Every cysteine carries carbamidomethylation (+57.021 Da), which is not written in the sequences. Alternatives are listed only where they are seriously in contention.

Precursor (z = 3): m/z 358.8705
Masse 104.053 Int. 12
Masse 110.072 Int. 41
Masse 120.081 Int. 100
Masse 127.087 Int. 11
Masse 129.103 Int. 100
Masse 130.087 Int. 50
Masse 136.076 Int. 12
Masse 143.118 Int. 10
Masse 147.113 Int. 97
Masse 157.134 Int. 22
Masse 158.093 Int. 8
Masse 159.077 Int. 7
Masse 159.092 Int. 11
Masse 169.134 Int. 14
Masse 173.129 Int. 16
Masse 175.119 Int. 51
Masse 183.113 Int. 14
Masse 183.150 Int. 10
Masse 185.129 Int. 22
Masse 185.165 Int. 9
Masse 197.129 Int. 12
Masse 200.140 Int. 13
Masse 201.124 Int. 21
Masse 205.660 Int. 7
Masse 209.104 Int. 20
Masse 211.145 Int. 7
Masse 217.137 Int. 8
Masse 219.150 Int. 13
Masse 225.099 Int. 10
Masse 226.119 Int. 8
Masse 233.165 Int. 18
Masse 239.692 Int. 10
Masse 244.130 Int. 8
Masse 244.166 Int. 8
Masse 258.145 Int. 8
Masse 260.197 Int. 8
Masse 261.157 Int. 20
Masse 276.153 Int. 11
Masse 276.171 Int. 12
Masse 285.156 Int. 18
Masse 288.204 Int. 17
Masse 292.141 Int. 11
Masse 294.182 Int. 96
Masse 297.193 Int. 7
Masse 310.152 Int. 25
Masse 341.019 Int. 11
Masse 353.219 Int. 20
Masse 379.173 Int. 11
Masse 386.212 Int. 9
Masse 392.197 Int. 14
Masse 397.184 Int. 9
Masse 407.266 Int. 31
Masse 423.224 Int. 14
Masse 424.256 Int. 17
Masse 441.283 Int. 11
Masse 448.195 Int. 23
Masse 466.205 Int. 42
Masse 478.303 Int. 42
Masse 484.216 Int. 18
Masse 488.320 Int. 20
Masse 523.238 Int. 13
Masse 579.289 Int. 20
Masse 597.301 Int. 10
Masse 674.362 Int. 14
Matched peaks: 147.113 y1 +K; 294.182 y2 +F; 407.266 y3 +L; 478.303 y4 +A; 310.152 b3 +TAH; 397.184 b4 +S; 484.216 b5 +S; 597.301 b6 +L; 129.103 y1-H2O; 130.087 y1-NH3; 276.171 y2-H2O; 292.141 b3-H2O; 379.173 b4-H2O; 466.205 b5-H2O; 579.289 b6-H2O; 157.134 int LA-CO; 173.129 int SL-CO; 183.113 int SL-H2O; 185.129 int LA; 201.124 int SL; 209.104 int AH; 225.099 int HS; 110.072 Imm-H; 120.081 Imm-F
Best match: TAHSSLALFK
How sure: near certain
Not ruled out: none in contention
Elemental formula: C49H79N13O14
Precursor mass error: +2.5 ppm
Cleavages seen: 7 of 9
Protein match: SPRY domain-containing protein 4 (Spryd4, G3HRN5)
Species: Cricetulus griseus
Measured neutral mass: 1073.590 Da
Residues the ladder does not order: T1-H3

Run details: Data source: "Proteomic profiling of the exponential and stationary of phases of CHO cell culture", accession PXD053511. Species: Cricetulus griseus. Recorded for this sample: strain: CHO-K1GS (non-antibody producing); material: cell pellet; medium: CD FortiCHO with 4 mM L-glutamine; treatment: cycloheximide before harvest; dose: 100 µg/ml for 5 min; time: 96 h (exponential phase). enzyme=trypsin. Mass spectrometer: Orbitrap Eclipse. Fragmentation method: HCD.